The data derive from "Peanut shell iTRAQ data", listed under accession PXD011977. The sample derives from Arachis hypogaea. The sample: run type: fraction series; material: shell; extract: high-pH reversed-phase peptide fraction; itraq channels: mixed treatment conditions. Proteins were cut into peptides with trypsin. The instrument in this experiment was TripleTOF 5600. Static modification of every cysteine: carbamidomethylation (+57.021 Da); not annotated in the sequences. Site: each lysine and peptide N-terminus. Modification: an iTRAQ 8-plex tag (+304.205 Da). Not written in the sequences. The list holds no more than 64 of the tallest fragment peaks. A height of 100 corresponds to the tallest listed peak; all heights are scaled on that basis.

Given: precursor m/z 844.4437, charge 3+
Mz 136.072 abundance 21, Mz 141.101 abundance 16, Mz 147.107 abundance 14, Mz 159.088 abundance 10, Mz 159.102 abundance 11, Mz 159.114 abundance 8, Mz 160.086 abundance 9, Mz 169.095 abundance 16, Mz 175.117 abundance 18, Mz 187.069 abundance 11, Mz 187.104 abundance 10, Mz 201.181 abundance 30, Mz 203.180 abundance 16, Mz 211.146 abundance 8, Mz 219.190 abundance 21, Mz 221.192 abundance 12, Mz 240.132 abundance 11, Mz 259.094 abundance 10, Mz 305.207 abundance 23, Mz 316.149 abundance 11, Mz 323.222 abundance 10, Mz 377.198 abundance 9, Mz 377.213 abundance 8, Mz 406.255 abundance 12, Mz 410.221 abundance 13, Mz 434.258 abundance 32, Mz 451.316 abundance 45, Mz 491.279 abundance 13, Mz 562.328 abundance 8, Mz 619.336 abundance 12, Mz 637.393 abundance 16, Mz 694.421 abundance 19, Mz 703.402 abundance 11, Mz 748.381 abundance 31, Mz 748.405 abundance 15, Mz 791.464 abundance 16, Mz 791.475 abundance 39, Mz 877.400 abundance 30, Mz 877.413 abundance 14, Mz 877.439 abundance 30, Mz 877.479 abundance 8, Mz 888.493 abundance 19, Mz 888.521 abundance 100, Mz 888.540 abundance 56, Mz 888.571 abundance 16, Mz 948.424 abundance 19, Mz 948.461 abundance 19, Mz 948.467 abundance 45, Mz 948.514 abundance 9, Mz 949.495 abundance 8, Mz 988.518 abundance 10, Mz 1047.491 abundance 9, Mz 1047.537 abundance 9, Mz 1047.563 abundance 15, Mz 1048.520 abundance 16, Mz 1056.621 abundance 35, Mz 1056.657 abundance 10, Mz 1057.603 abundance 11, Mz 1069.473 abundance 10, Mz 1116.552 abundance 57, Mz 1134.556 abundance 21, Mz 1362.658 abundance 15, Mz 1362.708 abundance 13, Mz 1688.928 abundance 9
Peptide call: EGAGEEAVSVELPAPPGWK
Assignment confidence: 99%
PTMs: only the fixed ones; Monoisotopic mass: 2530.3529 Da; Bond coverage: 15 of 18; Observed mass: 2530.309 Da; Stretches of unproven order: A3-G4, V10-E11, P13-A14
Ions assigned: 451.316 (y(1) +K), 637.393 (y(2) +W), 694.421 (y(3) +G), 791.475 (y(4) +P), 888.521 (y(5) +P), 1056.621 (y(7) +PA), 434.258 (b(1) +E), 491.279 (b(2) +G), 619.336 (b(4) +AG), 748.381 (b(5) +E), 877.413 (b(6) +E), 948.461 (b(7) +A), 1047.537 (b(8) +V), 1134.556 (b(9) +S), 1362.658 (b(11) +VE), 948.514 (y(15)-NH3^2), 1116.552 (b(9)-H2O), 406.255 (a(1)), 211.146 (internal LP), 259.094 (internal EE), 316.149 (internal SVE)